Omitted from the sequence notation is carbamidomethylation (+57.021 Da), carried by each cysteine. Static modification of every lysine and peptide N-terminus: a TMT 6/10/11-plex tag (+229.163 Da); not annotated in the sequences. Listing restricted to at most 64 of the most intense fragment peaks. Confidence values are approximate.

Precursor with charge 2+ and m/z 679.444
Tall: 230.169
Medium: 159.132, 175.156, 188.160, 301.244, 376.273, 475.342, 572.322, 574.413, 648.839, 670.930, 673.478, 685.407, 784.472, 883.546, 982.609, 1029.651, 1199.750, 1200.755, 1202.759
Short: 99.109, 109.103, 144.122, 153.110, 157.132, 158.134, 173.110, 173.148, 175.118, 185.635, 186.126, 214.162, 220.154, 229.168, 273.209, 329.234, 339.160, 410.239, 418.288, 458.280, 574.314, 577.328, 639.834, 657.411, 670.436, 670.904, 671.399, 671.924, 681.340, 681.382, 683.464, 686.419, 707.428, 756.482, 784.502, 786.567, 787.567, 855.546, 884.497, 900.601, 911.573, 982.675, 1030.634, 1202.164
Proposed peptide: VENLVVVK
Match confidence: 99%
Lower-ranked matches: none close
Modifications: only the fixed ones
Molecular formula: C57[13C]8H114N12[15N]2O16
Calculated monoisotopic mass: 1356.8746 Da
Matched intensity: 61%
Backbone bonds with an ion: 7 of 7
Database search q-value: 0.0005
Neutral mass: 1356.873 Da
Residues whose order the peaks leave open: none
Assigned peaks: 230.169 intact tag; 301.244 a1; 329.234 b1; 376.273 y1; 458.280 b2; 475.342 y2; 572.322 b3; 574.413 y3; 657.411 a4; 670.436 precursor-H2O++; 670.930 precursor-NH3++; 673.478 y4; 685.407 b4; 756.482 a5; 784.472 b5; 786.567 y5; 855.546 a6; 883.546 b6; 900.601 y6; 982.609 b7; 1029.651 y7

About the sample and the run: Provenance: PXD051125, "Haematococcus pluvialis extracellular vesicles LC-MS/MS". EVs isolated from culture medium; proteins extracted with an exosome protein kit, reduced with DTT, alkylated with iodoacetamide, trypsin digested, C18 desalted, TMT labelled, HPLC fractionated, LC-MS/MS, MaxQuant. Sample conditions: organism: Haematococcus pluvialis; material: extracellular vesicles from culture medium; treatment: high light (350 µmol/m2/s) and sodium acetate (45 mM) stress; extract: exosome protein extraction kit, tryptic peptides; method: TMT labelling, HPLC fractionation, LC-MS/MS. Digest: trypsin.